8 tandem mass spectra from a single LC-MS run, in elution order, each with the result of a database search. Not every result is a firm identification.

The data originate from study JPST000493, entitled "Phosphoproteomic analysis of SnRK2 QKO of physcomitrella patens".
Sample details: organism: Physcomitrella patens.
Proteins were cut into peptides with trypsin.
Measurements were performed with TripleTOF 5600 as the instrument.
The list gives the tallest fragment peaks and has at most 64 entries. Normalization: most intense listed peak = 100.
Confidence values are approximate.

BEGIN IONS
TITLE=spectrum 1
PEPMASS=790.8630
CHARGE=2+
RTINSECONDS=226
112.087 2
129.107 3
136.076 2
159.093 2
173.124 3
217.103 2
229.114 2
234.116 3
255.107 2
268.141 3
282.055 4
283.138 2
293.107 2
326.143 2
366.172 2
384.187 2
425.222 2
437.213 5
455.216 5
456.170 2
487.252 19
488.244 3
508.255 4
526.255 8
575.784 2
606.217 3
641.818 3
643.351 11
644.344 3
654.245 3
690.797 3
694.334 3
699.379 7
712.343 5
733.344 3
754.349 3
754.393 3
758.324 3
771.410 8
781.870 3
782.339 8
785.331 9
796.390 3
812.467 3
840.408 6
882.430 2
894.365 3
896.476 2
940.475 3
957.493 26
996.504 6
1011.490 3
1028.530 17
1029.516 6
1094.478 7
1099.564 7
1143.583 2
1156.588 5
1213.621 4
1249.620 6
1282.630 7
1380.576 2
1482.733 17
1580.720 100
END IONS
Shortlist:
  TVS[+79.9663]GGAAWQRPGVTN (prob. 95%)
Annotation: immonium R-NH3 (112.09), immonium W (159.09), b5-H3PO4 (384.19), y5 (487.25), y13-H3PO4^2 (641.82), y6 (643.35), b8-H3PO4 (712.34), y7-NH3 (754.39), y7 (771.41), b9-H3PO4 (840.41), y8-NH3 (940.48), y8 (957.49), b10-H3PO4 (996.50), y9-NH3 (1011.49), y9 (1028.53), b10 (1094.48), y10 (1099.56), y11 (1156.59), y12 (1213.62), y13-H3PO4 (1282.63), prec (1580.72)

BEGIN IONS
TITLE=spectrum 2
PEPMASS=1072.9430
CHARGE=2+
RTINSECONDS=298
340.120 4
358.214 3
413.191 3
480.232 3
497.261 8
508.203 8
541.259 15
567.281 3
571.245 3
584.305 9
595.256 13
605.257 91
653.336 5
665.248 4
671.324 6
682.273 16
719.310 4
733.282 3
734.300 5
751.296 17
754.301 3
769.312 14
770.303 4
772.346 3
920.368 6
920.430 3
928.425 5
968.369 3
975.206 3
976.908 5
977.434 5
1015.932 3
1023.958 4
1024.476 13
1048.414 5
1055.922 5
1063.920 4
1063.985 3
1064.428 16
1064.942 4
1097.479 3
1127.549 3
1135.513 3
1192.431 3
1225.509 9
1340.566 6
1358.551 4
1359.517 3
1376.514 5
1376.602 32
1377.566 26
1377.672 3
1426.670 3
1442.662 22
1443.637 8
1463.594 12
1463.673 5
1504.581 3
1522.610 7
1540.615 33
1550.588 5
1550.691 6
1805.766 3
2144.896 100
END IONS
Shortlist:
  SLS[+79.9663]NLSSPSGSGANSNPPAM[+15.9949]SS (prob. 75%)
  S[+79.9663]LSNLSSPSGSGANSNPPAM[+15.9949]SS (prob. 15%)
Annotation for the first candidate: y3 (340.12), y5 (508.20), y6-CH4SO (541.26), b6-H3PO4 (584.31), b5 (595.26), y6 (605.26), b6-NH3 (665.25), b7-H3PO4 (671.32), b6 (682.27), y7 (719.31), b7-H2O (751.30), b7 (769.31), y9 (920.37), prec-H3PO4^2 (1023.96), prec-H2O^2 (1063.92), prec-NH3^2 (1064.43), b13-H3PO4 (1127.55), b13 (1225.51), y15-H2O (1358.55), y15 (1376.60), b16-H3PO4 (1442.66), y16 (1463.59), b16-H2O (1522.61), b16 (1540.62), b19 (1805.77)

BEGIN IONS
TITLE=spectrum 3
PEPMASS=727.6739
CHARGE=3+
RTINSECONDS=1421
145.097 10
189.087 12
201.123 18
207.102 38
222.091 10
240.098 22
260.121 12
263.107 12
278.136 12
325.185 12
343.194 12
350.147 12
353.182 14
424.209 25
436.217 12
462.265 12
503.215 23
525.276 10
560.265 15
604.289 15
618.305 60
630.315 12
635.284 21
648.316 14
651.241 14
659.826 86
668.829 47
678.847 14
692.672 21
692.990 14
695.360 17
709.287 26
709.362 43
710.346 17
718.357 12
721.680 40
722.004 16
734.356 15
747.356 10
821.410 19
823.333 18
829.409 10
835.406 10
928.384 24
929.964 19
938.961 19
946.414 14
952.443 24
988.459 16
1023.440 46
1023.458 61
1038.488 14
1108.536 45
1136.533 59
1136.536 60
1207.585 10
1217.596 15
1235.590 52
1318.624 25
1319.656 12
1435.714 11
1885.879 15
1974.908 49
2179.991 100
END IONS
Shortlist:
  VTSTHHASSDLVTVTS[+79.9663]SLATS (prob. 55%)
  VTSTHHASSDLVTVTSS[+79.9663]LATS (prob. 25%)
  VTSTHHASSDLVTVT[+79.9663]SSLATS (prob. 15%)
Annotation for the first candidate: y2-H2O (189.09), b2 (201.12), y3-H2O (260.12), y3 (278.14), b10-H2O^2 (503.22), b12^2 (618.31), y7-H3PO4 (648.32), b13-H2O^2 (659.83), b13^2 (668.83), b14-H2O^2 (709.36), b14^2 (718.36), prec-H2O^3 (721.68), prec-NH3^3 (722.00), b7 (734.36), b19-H3PO4^2 (938.96), y9 (946.41), b18^2 (952.44), b10 (1023.46), b20^2 (1038.49), a11 (1108.54), b11 (1136.53), b12-H2O (1217.60), b12 (1235.59), b13-H2O (1318.62), b14 (1435.71), b18-H2O (1885.88), b19 (1974.91)

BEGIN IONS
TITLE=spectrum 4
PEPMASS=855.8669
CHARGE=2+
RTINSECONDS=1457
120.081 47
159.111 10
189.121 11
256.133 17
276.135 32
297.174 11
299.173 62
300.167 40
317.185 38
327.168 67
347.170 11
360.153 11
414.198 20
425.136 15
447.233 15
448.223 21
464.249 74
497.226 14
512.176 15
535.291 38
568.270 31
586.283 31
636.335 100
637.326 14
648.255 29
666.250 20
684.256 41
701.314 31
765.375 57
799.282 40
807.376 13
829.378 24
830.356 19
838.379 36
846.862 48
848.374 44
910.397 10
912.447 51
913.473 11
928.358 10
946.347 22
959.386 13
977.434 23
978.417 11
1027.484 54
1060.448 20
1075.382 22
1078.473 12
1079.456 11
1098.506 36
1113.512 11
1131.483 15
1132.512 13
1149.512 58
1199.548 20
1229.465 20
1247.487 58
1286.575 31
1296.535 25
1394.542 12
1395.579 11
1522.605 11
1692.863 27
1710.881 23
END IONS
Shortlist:
  S[+79.9663]VSASTADFETAFQGL (prob. 60%)
  SVS[+79.9663]ASTADFETAFQGL (prob. 35%)
Annotation for the first candidate: immonium F (120.08), y2 (189.12), b3-H3PO4 (256.13), FQ internal (276.14), y3-H2O (299.17), y3 (317.19), b4-H3PO4 (327.17), AFQ internal (347.17), b5-H3PO4 (414.20), b4 (425.14), y4-NH3 (447.23), y4 (464.25), b5 (512.18), y5 (535.29), b7-H3PO4 (586.28), y6 (636.34), b7-H2O (666.25), b7 (684.26), b8-H3PO4 (701.31), y7 (765.38), b8 (799.28), prec-H2O^2 (846.86), b9-H3PO4 (848.37), y8 (912.45), b9-H2O (928.36), b9 (946.35), b10-H3PO4 (977.43), y9 (1027.48), b10 (1075.38), b11-H3PO4 (1078.47), y10 (1098.51), b12-H3PO4 (1149.51), y11 (1199.55), b12-H2O (1229.47), b12 (1247.49), y12 (1286.58), b13 (1394.54), b14 (1522.61)

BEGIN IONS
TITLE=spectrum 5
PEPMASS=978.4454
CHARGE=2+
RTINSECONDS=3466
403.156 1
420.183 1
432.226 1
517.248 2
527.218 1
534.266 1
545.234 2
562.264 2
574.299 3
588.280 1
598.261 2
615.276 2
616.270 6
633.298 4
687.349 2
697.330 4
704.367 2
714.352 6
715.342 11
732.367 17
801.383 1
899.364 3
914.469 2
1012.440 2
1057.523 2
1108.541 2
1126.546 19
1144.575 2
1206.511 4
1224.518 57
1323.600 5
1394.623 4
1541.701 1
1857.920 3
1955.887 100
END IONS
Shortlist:
  GGVSNFAVPDLSGT[+79.9663]NGQGAK (prob. 90%)
Annotation: NFAV internal (432.23), a6 (534.27), b6-NH3 (545.23), b6 (562.26), y6 (574.30), b7-NH3 (616.27), b7 (633.30), b8-H2O (714.35), b8-NH3 (715.34), b8 (732.37), y9-H3PO4 (801.38), y9 (899.36), y10-H3PO4 (914.47), y10 (1012.44), b11 (1057.52), b12-H2O (1126.55), b12 (1144.58), y12-H2O (1206.51), y12 (1224.52), y13 (1323.60), y14 (1394.62), y15 (1541.70), prec (1955.89)

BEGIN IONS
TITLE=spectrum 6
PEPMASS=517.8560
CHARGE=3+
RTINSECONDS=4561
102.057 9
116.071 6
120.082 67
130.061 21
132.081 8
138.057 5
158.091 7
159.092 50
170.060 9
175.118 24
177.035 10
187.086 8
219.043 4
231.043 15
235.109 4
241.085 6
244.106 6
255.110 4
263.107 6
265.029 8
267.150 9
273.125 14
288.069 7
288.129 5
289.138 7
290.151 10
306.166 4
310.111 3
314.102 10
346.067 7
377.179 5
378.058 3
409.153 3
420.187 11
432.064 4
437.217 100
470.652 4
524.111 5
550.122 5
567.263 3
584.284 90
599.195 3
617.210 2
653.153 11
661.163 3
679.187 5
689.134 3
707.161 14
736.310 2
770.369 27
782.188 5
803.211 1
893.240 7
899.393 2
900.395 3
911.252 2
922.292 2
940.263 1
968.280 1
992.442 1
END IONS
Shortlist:
  DC[+305.0682]EEWFFDR (prob. 85%)
  something else (prob. 15%)
Annotation: immonium E (102.06), immonium F (120.08), y1-NH3 (158.09), immonium W (159.09), y1 (175.12), y2-NH3 (273.13), y2 (290.15), y5-NH3^2 (377.18), y3-NH3 (420.19), y3 (437.22), b2 (524.11), y4-NH3 (567.26), y4 (584.28), b3 (653.15), y5 (770.37), b4 (782.19), y6 (899.39), b5 (968.28)

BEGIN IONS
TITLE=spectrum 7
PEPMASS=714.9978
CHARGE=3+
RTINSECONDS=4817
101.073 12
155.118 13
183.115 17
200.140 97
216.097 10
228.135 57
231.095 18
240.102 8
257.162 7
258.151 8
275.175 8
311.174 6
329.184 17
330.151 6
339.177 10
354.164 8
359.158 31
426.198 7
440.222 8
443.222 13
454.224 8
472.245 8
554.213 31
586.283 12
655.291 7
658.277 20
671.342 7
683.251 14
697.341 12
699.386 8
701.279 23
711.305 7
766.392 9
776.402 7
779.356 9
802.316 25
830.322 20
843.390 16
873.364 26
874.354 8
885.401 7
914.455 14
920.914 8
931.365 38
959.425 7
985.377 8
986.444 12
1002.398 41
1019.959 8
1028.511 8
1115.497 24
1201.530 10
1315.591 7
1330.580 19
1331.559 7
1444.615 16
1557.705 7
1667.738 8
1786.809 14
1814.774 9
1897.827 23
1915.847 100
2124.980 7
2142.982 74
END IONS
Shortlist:
  NITEQINSQLATFC[+305.0682]QK (prob. 90%)
Annotation: immonium Q (101.07), a2 (200.14), SQ internal (216.10), b2 (228.14), y2-H2O (257.16), y2 (275.18), b3-H2O (311.17), b3 (329.18), TEQ internal (359.16), b4-H2O (440.22), b5 (586.28), y3 (683.25), y11^2 (779.36), y4 (830.32), y12^2 (843.39), y5 (931.37), y6-NH3 (985.38), y6 (1002.40), b9 (1028.51), y7 (1115.50), y9 (1330.58), y10 (1444.62), y11 (1557.71), y12-H2O (1667.74), y13 (1814.77), y14-H2O (1897.83), y14 (1915.85), prec (2142.98)

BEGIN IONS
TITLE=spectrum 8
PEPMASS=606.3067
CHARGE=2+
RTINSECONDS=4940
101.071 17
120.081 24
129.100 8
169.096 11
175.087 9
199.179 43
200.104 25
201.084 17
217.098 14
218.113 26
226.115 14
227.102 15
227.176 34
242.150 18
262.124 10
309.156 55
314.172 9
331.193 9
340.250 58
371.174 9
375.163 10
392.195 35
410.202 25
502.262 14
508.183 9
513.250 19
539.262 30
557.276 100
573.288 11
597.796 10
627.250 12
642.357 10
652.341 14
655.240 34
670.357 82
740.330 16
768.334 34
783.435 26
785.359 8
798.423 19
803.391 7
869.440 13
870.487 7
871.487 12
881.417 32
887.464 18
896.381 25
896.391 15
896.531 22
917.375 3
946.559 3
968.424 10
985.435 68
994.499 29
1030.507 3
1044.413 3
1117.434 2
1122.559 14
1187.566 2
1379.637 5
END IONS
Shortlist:
  IIPAGT[+79.9663]TFLQA (prob. 35%)
  IIPAGTT[+79.9663]FLQA (prob. 25%)
  something else (prob. 40%)
Annotation for the first candidate: immonium Q (101.07), immonium F (120.08), a2 (199.18), y2-H2O (200.10), y2-NH3 (201.08), y2 (218.11), b2 (227.18), y3-NH3 (314.17), y3 (331.19), PAGT[+79.9663]T internal (508.18), prec-NH3^2 (597.80), b8-H3PO4 (783.44), b8 (881.42), y9-H3PO4 (887.46), b9-H3PO4 (896.53), y9-NH3 (968.42), y9 (985.44), b9 (994.50), b10 (1122.56)